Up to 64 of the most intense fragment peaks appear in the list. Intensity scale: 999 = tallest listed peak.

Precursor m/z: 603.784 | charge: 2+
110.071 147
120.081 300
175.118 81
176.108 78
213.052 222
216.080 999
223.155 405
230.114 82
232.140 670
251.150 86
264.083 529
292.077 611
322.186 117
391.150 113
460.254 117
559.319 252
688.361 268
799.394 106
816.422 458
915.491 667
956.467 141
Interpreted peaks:
175.12  y1
232.14  y2
460.25  y4
559.32  y5
688.36  y6
816.42  y7
915.49  y8
292.08  b2
391.15  b3
799.39  y7-NH3
264.08  a2
Candidate: C[Carbamidomethyl]MVQEVLDGR (0.99)
Molecular formula: C48H83N15O17S2
Calculated monoisotopic mass: 1205.5533 Da
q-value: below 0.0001
Neutral mass: 1205.553 Da

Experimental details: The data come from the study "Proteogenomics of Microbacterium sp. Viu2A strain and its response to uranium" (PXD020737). The sample analysed here came from Microbacterium sp. Experimental condition: strain: Viu2A. The proteins were cleaved with trypsin. Instrument for these spectra: Q Exactive HF.